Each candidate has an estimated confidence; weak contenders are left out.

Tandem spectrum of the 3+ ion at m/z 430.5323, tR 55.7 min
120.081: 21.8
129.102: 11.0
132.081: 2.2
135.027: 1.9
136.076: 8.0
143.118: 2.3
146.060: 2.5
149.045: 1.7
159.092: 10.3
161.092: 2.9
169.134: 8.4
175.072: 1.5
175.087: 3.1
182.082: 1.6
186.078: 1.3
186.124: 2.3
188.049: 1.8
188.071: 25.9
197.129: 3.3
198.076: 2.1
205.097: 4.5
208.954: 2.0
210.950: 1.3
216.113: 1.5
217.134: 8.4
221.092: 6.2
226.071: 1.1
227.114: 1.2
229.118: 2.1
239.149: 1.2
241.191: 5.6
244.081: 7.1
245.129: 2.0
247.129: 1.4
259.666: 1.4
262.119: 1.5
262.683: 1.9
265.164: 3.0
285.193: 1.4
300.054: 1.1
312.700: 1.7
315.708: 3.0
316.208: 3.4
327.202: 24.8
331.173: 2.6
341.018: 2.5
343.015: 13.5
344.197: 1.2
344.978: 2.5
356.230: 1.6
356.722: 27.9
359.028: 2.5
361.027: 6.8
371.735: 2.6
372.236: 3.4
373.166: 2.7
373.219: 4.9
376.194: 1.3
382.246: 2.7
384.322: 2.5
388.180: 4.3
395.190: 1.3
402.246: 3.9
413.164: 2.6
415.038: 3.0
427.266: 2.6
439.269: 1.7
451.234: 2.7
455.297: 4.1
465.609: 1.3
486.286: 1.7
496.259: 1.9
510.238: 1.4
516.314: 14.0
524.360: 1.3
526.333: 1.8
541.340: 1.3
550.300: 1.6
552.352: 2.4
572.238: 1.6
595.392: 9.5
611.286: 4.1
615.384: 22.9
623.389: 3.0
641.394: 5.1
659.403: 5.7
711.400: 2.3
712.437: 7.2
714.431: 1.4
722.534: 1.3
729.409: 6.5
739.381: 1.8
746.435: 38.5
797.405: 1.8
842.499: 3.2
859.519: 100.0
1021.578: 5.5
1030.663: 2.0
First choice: KGFYDKDSSGW (0.90)
Mods: none; Monoisotopic mass: 1288.5724 Da; Precursor mass error: +2.1 ppm; Explained intensity: 10%; Bonds covered: 6 of 10; From protein: ATP-dependent RNA helicase DDX3X (DDX3X, O00571); Position in protein: 50-60; Organism: Homo sapiens; Measured neutral mass: 1288.575 Da
Identified fragments: Imm-F 120.08, Imm-Y 136.08, Imm-W 159.09, b2 186.12, y1 205.10, y2 262.12, b4 496.26, y10-H2O²⁺ 572.24, b5 611.29, b6 739.38
Looks chimeric with: FPVGKGLAA (2+, m/z 430.26): y2 161.09, b2 245.13, b3 344.20, y6 516.31, y7 615.38, y8 712.44

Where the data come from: The sample material stems from Homo sapiens. Sample conditions: material: primary tumor tissue (colon); clinical group: colorectal adenocarcinoma; extract: HLA class I peptides (W6/32 immunoprecipitation). Note that the peptides were measured with no protease digestion. The experiment used Orbitrap Ascend as its mass spectrometer.